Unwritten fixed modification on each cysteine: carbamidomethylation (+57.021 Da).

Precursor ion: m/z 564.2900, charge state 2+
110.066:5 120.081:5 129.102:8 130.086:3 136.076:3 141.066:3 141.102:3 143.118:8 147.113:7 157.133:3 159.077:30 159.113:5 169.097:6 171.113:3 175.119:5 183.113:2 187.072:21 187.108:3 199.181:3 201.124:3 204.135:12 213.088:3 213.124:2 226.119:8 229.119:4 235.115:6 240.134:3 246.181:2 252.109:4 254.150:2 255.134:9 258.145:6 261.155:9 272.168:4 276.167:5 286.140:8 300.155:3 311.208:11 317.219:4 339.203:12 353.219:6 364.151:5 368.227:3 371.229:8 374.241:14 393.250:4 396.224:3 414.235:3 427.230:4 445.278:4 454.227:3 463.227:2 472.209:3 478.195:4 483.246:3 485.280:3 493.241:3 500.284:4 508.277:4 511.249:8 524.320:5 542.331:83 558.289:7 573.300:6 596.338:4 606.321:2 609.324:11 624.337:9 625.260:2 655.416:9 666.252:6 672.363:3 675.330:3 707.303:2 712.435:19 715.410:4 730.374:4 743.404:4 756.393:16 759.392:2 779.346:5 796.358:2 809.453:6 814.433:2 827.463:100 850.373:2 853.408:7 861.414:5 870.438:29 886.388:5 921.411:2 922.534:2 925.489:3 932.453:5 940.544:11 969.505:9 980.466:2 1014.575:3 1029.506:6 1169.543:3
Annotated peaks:
147.113  y1 +K
246.181  y2 +V
393.250  y3 +F
508.277  y4 +D
609.324  y5 +T
756.393  y6 +F
870.438  y7 +N
969.505  y8 +V
159.077  b2 +SA
258.145  b3 +V
129.102  y1-H2O
130.086  y1-NH3
853.408  y7-NH3
141.066  b2-H2O
240.134  b3-H2O
120.081  imm(F)
Call: SAVNFTDFVK, firm
Mods: none; Formula: C52H78N12O16; Calculated mass: 1126.5659 Da; Error: -0.4 ppm; Backbone bonds with an ion: 8 of 9; Source protein: EF-hand domain-containing protein (g.12149, A0A1B6FKV5); Protein positions: 72-81

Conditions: Conditions of this sample: organism: Cuerna striata; material: spermatostyles (pooled from several males); extract: SDS-PAGE gel slice, in-gel tryptic digest; fraction: gel slice 2. Proteins were subjected to digestion with trypsin. Source instrument: Orbitrap Fusion Lumos.